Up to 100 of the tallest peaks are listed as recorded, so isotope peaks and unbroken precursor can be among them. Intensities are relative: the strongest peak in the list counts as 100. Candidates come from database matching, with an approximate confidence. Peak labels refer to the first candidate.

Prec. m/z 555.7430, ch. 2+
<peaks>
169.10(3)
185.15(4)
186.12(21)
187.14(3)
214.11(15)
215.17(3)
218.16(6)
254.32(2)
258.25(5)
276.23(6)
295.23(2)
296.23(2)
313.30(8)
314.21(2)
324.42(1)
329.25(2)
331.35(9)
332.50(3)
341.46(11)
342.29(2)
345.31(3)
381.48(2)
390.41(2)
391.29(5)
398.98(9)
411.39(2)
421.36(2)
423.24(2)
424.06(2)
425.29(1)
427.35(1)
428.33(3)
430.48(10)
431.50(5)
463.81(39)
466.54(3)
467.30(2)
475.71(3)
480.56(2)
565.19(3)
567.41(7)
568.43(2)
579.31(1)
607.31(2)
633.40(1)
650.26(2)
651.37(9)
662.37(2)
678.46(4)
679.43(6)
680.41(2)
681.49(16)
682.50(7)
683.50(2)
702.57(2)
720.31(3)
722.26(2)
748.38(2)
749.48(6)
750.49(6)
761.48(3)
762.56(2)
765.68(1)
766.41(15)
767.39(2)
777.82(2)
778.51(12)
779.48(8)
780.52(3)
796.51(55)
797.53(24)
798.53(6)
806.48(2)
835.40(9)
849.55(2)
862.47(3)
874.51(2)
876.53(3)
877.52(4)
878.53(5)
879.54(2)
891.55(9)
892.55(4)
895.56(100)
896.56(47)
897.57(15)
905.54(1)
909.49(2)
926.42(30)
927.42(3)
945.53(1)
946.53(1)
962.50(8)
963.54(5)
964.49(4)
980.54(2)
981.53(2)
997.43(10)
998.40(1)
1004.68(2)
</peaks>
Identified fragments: 276.23 is y2 +EK, 391.29 is y3 +D, 651.37 is y5 +M(ox)I, 766.41 is y6 +D, 926.42 is y7 +C(cam), 463.81 is y7^2, 997.43 is y8 +A, 185.15 is b2 +IA, 345.31 is b3 +C(cam), 720.31 is b6 +DM(ox)I, 835.40 is b7 +D, 258.25 is y2-H2O, 767.39 is y6+i, 927.42 is y7+i, 998.40 is y8+i
ID: IAC(cam)DM(ox)IDEK 99%
Elemental formula: C44H75N11O18S2 | Monoisotopic mass: 1109.4733 Da | Precursor mass error: -1.7 ppm | Cleavages seen: 6 of 8 | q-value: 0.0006 | Precursor neutral mass: 1109.471 Da

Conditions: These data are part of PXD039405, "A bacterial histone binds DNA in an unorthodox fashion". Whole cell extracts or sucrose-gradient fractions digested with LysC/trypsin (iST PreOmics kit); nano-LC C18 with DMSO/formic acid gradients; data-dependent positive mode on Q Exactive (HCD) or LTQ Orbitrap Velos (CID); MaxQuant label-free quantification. Conditions of this sample: organism: Bdellovibrio bacteriovorus; material: cells; extract: sucrose gradient top fraction (soluble cytosolic proteins); method: LTQ Orbitrap Velos, CID, 120 min stepped gradient. Proteolytic enzyme: trypsin. Fragmentation used: CID. Fragments were measured at unit resolution, so match them within 0.5 m/z.